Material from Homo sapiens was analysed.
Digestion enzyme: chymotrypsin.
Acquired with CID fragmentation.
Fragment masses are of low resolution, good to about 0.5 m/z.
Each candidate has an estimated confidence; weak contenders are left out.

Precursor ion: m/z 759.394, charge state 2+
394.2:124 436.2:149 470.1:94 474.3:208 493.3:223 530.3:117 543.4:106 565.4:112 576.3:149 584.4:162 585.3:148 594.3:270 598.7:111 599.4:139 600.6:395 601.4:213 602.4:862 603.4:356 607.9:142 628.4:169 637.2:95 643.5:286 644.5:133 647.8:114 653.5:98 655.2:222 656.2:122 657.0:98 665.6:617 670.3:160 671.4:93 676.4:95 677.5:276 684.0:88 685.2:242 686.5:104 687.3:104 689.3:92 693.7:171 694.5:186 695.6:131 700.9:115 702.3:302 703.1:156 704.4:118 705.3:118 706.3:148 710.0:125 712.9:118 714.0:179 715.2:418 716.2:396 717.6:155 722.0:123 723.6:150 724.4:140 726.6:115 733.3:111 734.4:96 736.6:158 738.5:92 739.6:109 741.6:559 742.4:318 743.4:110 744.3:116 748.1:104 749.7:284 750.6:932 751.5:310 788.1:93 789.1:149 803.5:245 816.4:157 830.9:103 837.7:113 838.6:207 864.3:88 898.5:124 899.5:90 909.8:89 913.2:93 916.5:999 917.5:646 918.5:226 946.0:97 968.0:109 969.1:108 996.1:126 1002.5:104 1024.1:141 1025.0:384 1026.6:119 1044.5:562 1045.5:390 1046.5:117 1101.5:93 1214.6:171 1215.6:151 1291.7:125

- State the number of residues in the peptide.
  Number of residues: 15.

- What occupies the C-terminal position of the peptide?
  L/I, leucine or isoleucine.

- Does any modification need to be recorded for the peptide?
  No.

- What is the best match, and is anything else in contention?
  AGTNKETTIQGLDGL
Certainty: very strong, 99%

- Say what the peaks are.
  474.3 [y5], 602.4 [y6], 603.4 [y6 13C], 665.6 [b13(2+)], 702.3 [b7], 703.1 [b7 13C], 715.2 [y7], 750.6 [p-H2O(2+)], 816.4 [y8], 898.5 [b9-H2O], 916.5 [b9], 917.5 [y9], 918.5 [y9 13C], 1044.5 [b10], 1045.5 [b10 13C], 1046.5 [y10], 1101.5 [b11], 1214.6 [b12], 1215.6 [b12 13C]